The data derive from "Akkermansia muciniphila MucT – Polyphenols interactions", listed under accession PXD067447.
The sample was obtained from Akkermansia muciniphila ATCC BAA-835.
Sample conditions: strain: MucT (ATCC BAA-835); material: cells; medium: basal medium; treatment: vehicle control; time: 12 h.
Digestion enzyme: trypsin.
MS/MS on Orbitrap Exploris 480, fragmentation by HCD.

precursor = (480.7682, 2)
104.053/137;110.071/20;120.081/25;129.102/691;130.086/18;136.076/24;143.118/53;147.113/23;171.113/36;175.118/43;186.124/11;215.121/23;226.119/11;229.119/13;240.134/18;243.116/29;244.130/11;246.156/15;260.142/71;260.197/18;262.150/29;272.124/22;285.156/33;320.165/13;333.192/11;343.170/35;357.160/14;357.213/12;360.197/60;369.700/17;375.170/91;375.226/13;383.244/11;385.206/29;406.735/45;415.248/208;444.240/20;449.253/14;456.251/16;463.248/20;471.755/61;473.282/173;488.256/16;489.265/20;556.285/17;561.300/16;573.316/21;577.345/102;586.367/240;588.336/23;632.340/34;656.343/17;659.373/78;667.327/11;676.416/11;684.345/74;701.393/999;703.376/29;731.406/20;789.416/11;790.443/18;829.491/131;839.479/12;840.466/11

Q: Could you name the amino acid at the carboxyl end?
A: Arginine (R).

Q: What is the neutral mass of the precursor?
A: Result 959.522 Da; calc: (m/z − 1.00728) × 2.

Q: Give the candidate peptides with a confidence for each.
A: MKDIINAR, 0.99

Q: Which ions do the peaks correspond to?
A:
- immonium M, 104.053
- y1, 175.118
- DI internal, 229.119
- b2-NH3, 243.116
- KD internal, 244.130
- y2, 246.156
- b2, 260.142
- y3-NH3, 343.170
- b3-H2O, 357.160
- KDI internal, 357.213
- y3, 360.197
- b3, 375.170
- y7-NH3^2, 406.735
- y7^2, 415.248
- y4, 473.282
- b4, 488.256
- y5, 586.367
- y6, 701.393
- y7, 829.491

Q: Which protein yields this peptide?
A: DNA-3-methyladenine glycosylase I (Amuc_1991, B2UP31), residues 1 to 8.